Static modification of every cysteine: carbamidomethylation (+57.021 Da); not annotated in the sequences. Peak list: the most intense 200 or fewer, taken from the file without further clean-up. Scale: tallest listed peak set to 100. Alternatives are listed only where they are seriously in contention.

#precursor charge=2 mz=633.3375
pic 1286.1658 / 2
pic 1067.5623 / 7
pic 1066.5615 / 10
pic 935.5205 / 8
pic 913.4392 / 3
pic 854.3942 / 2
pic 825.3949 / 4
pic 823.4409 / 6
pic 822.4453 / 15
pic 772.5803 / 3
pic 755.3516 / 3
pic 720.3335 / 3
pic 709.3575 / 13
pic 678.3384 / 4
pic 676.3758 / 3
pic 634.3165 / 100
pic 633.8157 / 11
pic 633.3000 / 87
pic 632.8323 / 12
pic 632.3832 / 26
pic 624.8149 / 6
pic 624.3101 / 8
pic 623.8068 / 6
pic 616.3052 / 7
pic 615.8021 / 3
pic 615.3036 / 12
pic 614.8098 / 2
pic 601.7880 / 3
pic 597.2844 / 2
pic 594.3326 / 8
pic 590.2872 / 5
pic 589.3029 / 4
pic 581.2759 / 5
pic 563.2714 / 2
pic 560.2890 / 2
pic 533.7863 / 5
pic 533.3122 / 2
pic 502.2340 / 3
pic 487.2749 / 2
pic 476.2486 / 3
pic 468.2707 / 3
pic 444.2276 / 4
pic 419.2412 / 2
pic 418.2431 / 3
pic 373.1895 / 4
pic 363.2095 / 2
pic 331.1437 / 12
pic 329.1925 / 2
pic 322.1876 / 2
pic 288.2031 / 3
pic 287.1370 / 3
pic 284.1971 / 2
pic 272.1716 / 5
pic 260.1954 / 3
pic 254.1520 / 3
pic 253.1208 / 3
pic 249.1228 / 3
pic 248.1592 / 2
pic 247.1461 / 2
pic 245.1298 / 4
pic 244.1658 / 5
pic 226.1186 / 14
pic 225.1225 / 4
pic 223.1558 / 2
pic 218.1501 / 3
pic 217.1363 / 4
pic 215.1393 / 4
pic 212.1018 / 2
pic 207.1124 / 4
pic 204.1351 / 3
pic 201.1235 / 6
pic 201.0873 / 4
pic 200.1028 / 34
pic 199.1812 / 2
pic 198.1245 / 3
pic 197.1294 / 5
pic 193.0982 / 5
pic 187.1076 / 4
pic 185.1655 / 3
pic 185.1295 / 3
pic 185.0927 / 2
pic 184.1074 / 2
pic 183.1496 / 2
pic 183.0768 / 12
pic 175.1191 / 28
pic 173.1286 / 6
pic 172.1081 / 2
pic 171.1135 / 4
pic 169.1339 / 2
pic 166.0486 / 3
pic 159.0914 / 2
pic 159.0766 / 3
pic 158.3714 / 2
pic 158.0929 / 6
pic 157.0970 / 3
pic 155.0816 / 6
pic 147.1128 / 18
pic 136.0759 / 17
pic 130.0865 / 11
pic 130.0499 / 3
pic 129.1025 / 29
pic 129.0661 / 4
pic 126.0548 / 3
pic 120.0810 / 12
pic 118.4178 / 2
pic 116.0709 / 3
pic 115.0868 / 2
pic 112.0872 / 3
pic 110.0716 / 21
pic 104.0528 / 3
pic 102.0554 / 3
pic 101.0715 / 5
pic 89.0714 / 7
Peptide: AQMLLDQYRK
Confidence: very strong
Competing matches: none
Chemical formula: C55H92N16O16S | Protein match: Alpha-mannosidase 2 (Man2a1, P27046) | Measured neutral mass: 1264.660 Da | Order not fixed by the main ion series: A1-Q2, Q7-R9
Annotation: y1 at 147.1128 | y4 at 594.3326 | y5 at 709.3575 | y6 at 822.4453 | y7 at 935.5205 | y7++ at 468.2707 | y8 at 1066.5615 | y8++ at 533.7863 | b2 at 200.1028 | b3 at 331.1437 | b4 at 444.2276 | b9++ at 560.2890 | y1-H2O at 129.1025 | y1-NH3 at 130.0865 | y9-NH3++ at 589.3029 | b2-NH3 at 183.0768 | a2 at 172.1081 | internal QML at 373.1895 | Imm-Q at 101.0715 | Imm-M at 104.0528 | Imm-R-NH3 at 112.0872 | Imm-Y at 136.0759 | y8 iso1 at 1067.5623

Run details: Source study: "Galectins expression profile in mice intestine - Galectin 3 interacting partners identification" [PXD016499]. The analysed material came from Mus musculus. Sample conditions: strain: C57BL/6; material: jejunum enterocytes. Enzymatic digestion was performed using trypsin. Note that fragmentation was by HCD.